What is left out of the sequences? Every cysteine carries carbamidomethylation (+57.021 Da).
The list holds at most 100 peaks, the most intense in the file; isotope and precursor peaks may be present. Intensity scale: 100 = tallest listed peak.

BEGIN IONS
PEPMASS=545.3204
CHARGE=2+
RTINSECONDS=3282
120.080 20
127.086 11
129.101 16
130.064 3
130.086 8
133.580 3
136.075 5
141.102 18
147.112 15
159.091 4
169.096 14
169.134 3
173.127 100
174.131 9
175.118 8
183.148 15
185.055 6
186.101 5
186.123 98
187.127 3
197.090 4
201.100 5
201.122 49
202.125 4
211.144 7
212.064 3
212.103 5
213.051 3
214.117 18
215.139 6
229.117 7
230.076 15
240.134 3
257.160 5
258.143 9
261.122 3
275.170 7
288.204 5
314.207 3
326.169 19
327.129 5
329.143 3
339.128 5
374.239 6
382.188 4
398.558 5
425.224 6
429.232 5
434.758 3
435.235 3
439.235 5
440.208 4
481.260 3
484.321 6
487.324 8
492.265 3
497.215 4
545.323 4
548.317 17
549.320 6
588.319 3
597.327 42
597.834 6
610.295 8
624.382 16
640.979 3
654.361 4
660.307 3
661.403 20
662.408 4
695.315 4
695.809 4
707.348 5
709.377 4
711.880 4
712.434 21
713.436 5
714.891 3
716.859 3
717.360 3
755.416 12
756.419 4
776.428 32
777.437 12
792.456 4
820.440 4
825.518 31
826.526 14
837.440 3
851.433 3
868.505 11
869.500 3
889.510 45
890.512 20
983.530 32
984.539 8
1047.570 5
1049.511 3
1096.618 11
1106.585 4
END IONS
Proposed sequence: TVIDILM(ox)LR [99%]
Modifications: oxidation on M7 | Cleavages seen: 7 of 8 | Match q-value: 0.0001 | Protein's organism: Caenorhabditis elegans | Stretches of unproven order: T1-V2
Matched peaks:
173.13  a2
174.13  a2 iso1
175.12  y1
201.12  b2
202.13  b2 iso1
288.20  y2
314.21  b3
429.23  b4
435.24  y3
484.32  y4-64
548.32  y4
549.32  y4 iso1
661.40  y5
662.41  y5 iso1
712.43  y6-64
713.44  y6-64 iso1
776.43  y6
777.44  y6 iso1
825.52  y7-64
826.53  y7-64 iso1
889.51  y7
890.51  y7 iso1

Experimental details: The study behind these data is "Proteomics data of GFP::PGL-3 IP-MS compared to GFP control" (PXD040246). The sample under study is from Caenorhabditis elegans. Experimental condition: material: embryos; treatment: heat stress (26 °C); extract: GFP-Trap immunoprecipitation. Cleavage enzyme: trypsin. Acquisition details: instrument Orbitrap Exploris 480, fragmentation HCD.